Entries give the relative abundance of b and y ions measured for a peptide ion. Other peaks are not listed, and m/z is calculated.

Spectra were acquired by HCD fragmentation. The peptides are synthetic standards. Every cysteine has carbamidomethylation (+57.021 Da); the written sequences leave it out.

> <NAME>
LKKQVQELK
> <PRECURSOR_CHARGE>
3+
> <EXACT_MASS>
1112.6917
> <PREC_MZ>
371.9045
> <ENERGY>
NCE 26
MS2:
500.81/999 = y8++
436.76/535 = y7++
147.11/370 = y1
260.20/294 = y2
744.43/241 = y6
427.76/171 = b7++
517.30/150 = y4
616.37/148 = y5
484.30/116 = b8++
//

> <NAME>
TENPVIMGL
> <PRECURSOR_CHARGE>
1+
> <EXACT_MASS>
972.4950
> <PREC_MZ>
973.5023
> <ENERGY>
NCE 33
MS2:
345.14/999 = b3
442.19/674 = b4
541.26/625 = b5
231.10/568 = b2
654.35/220 = b6
629.37/189 = y6
433.25/79 = y4
320.16/68 = y3
785.39/67 = b7
//

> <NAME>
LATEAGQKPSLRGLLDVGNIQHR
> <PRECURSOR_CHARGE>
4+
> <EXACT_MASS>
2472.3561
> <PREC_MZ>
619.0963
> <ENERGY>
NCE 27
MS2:
763.75/999 = y21+++
412.23/476 = y7++
825.96/458 = b16++
687.06/452 = y19+++
663.38/330 = y18+++
440.24/326 = y3
787.43/320 = y22+++
185.13/292 = b2
730.07/270 = y20+++
724.38/201 = y6
961.03/167 = b19++
837.97/136 = y15++
553.32/118 = y4
362.70/110 = y6++
667.36/97 = y5
312.18/95 = y2
904.01/95 = b18++
334.19/88 = y5++
286.18/84 = b3
175.12/74 = y1
875.50/71 = b17++
277.16/57 = y4++
558.98/56 = y15+++
611.34/53 = y11++
415.22/46 = b4
601.68/44 = y16+++
823.45/43 = y7
486.26/32 = b5
799.43/32 = b8
550.98/25 = b16+++
711.91/24 = b14++
185.11/20 = y4+++
156.59/20 = y2++
469.74/19 = y8++
644.37/19 = y17+++
220.62/18 = y3++
//

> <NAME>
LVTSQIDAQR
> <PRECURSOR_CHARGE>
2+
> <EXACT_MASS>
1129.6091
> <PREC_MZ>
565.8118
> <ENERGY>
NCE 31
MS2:
918.46/999 = y8
213.16/479 = b2
817.42/447 = y7
602.33/330 = y5
730.38/298 = y6
489.24/278 = y4
175.12/249 = y1
374.21/134 = y3
529.30/100 = b5
459.74/92 = y8++
314.21/73 = b3
1017.53/64 = y9
409.21/57 = y7++
303.18/42 = y2
365.70/30 = y6++
//

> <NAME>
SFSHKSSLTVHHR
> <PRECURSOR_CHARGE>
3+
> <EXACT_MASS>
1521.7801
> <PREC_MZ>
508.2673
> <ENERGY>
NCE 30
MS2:
449.24/999 = y3
644.85/749 = y11++
532.80/547 = y9++
312.18/526 = y2
649.35/419 = y5
601.33/417 = y10++
548.31/412 = y4
175.12/359 = y1
225.12/348 = y3++
936.50/328 = y8
468.75/320 = y8++
325.18/183 = y5++
235.11/145 = b2
//

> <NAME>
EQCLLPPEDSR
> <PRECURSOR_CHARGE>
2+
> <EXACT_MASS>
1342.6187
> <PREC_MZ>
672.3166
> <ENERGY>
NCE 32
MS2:
700.33/999 = y6
813.41/174 = y7
262.15/141 = y2
1086.52/106 = y9
418.14/78 = b3
926.49/78 = y8
603.27/51 = y5
258.11/44 = b2
531.22/43 = b4
350.67/41 = y6++
377.18/25 = y3
644.31/20 = b5
506.22/12 = y4
//

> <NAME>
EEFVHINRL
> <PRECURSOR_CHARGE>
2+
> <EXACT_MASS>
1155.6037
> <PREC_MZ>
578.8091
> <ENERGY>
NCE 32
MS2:
652.39/999 = y5
515.33/505 = y4
326.70/494 = y5++
259.09/372 = b2
751.46/309 = y6
402.25/306 = y3
898.53/227 = y7
406.16/215 = b3
449.77/192 = y7++
513.26/179 = b8++
376.23/136 = y6++
514.29/63 = y8++
642.29/58 = b5
288.20/38 = y2
755.37/20 = b6
1027.57/16 = y8
132.10/7 = y1
//

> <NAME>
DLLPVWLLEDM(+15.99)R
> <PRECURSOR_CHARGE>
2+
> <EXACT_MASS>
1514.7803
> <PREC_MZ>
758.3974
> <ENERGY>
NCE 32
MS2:
229.12/999 = b2
978.47/956 = y7
175.12/840 = y1
1174.59/829 = y9
322.15/470 = y2
679.31/464 = y5
792.39/462 = y6
566.22/273 = y4
587.80/238 = y9++
1077.54/115 = y8
437.18/105 = y3
1287.68/76 = y10
//

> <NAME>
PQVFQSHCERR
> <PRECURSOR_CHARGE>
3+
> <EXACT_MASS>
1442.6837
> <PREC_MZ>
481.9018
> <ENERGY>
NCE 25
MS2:
609.79/999 = y9++
673.82/570 = y10++
560.26/311 = y8++
226.12/238 = b2
325.19/67 = b3
166.11/57 = y2++
175.12/44 = y1
486.73/40 = y7++
635.29/25 = b10++
1113.48/20 = b9
331.22/14 = y2
620.29/13 = y4
//

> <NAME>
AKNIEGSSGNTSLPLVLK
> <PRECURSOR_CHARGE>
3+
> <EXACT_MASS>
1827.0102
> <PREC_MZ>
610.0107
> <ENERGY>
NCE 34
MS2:
569.40/999 = y5
147.11/341 = y1
200.14/307 = b2
769.52/297 = y7
682.49/249 = y6
260.20/240 = y2
285.20/199 = y5++
359.27/115 = y3
314.18/111 = b3
556.31/103 = b5
958.46/98 = b10
427.27/95 = b4
700.36/92 = b7
530.26/84 = b11++
870.57/82 = y8
472.35/66 = y4
844.42/59 = b9
613.33/44 = b6
735.38/37 = b15++
573.77/29 = b12++
//

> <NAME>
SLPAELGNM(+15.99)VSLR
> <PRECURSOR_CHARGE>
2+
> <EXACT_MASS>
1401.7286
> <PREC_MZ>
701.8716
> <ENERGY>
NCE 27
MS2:
601.81/999 = y11++
792.40/150 = y7
905.49/83 = y8
1034.53/66 = y9
1202.62/61 = y11
1105.57/34 = y10
375.24/33 = y3
735.38/27 = y6
201.12/24 = b2
474.30/17 = y4
175.12/15 = y1
498.26/14 = b5
621.34/12 = y5
288.20/10 = y2
298.18/9 = b3
658.36/8 = y12++
611.34/8 = b6
517.77/7 = y9++
553.29/6 = y10++
369.21/6 = b4
453.25/6 = y8++
1028.51/4 = b10
929.44/2 = b9
1115.54/2 = b11
668.36/1 = b7
396.71/1 = y7++
//

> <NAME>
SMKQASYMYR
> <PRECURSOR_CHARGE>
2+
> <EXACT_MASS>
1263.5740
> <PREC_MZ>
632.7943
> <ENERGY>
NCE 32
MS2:
633.30/999 = b6
918.41/986 = y7
790.36/779 = y6
523.76/388 = y8++
719.32/357 = y5
175.12/338 = y1
1046.51/284 = y8
475.23/141 = b4
347.17/69 = b3
469.22/69 = y3
546.27/67 = b5
338.18/56 = y2
219.08/45 = b2
589.28/36 = y9++
//

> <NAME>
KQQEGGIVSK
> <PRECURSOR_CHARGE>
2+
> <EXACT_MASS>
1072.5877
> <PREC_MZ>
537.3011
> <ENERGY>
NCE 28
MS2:
840.46/999 = b8
147.11/914 = y1
234.14/845 = y2
927.49/651 = b9
945.50/215 = y9
464.25/102 = b9++
420.73/61 = b8++
//

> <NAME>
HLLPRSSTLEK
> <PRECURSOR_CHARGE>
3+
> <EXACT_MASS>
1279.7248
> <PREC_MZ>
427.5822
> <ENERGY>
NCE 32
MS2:
251.15/999 = b2
446.75/720 = b8++
147.11/711 = y1
572.34/420 = y10++
515.80/400 = y9++
503.30/375 = b9++
567.82/265 = b10++
892.50/213 = b8
459.26/208 = y8++
364.23/196 = b3
276.16/149 = y2
917.51/139 = y8
396.23/98 = b7++
1005.58/86 = b9
577.32/70 = y5
309.20/57 = b5++
664.35/42 = y6
389.24/41 = y3
791.45/27 = b7
352.71/21 = b6++
410.73/11 = y7++
//